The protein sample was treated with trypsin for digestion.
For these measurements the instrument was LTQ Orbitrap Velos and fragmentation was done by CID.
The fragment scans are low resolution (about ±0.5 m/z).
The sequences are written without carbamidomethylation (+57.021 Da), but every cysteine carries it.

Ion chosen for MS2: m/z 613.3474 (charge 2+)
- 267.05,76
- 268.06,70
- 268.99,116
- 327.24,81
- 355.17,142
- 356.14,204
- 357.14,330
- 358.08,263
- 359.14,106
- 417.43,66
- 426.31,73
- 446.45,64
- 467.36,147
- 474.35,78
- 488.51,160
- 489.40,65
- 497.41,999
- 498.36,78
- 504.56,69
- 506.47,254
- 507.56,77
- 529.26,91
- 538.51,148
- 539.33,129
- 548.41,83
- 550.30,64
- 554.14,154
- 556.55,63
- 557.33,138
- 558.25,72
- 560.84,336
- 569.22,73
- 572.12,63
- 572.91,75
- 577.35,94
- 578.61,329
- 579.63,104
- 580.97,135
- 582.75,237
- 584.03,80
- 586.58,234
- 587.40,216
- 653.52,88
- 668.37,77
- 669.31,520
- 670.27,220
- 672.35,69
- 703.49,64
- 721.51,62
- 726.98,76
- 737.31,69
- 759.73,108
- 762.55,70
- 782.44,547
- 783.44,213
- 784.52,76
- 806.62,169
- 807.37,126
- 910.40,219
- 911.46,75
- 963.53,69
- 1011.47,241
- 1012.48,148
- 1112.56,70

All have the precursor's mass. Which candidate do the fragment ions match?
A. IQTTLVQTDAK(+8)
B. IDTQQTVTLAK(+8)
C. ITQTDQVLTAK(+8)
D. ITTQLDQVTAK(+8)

D, i.e. ITTQLDQVTAK(+8). Counting the matched b and y ions gives 6 for A, 4 for B, 7 for C and 12 for D.

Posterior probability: 99%
Ions assigned:
327.24  y3
497.41  y9-H2O++
506.47  y9++
529.26  a5
554.14  y5
557.33  b5
669.31  y6
670.27  y6 13C
672.35  b6
782.44  y7
783.44  y7 13C
910.40  y8
911.46  y8 13C
1011.47  y9
1012.48  y9 13C
1112.56  y10